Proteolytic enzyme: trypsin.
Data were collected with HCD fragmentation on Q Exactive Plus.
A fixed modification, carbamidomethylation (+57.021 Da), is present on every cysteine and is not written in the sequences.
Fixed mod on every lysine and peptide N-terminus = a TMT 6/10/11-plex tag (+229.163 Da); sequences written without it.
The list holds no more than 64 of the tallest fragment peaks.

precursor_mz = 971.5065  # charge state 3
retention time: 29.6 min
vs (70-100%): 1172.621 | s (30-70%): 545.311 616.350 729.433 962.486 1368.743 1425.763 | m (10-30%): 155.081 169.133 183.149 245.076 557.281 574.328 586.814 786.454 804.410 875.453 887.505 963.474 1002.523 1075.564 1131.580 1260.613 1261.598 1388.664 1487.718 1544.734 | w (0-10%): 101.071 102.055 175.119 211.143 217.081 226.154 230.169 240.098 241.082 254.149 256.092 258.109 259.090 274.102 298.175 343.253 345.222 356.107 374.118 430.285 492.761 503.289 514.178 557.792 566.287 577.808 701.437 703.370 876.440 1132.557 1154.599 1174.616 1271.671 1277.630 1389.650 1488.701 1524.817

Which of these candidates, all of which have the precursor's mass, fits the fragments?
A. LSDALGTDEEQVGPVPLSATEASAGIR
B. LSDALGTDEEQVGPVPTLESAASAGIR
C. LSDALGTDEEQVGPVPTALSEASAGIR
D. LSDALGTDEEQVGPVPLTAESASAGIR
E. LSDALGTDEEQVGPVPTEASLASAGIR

Candidate A. Matches (b and y ions) = 28 for A, 24 for B, 25 for C, 25 for D and 24 for E.

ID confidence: near certain, 99%
Fragment ions:
175.119,y1
345.222,y3
503.289,y5
574.328,y6
703.370,y7
804.410,y8
875.453,y9
962.486,y10
1075.564,y11
1172.621,y12
586.814,y12^2+
1271.671,y13
1368.743,y14
1425.763,y15
1524.817,y16
343.253,b1
430.285,b2
545.311,b3
616.350,b4
729.433,b5
786.454,b6
887.505,b7
1002.523,b8
1131.580,b9
1260.613,b10
1388.664,b11
1487.718,b12
1544.734,b13
1154.599,y12-H2O
577.808,y12-H2O^2+
701.437,a5
155.081,internal GP
183.149,internal PL-CO
211.143,internal PL
217.081,internal TD
240.098,internal EQ-H2O
241.082,internal EE-H2O
245.076,internal DE
254.149,internal VGP
256.092,internal SDA-H2O
258.109,internal EQ
259.090,internal EE
274.102,internal SDA
298.175,internal PLS
356.107,internal DEE-H2O
374.118,internal DEE
101.071,immonium Q
102.055,immonium E
230.169,intact tag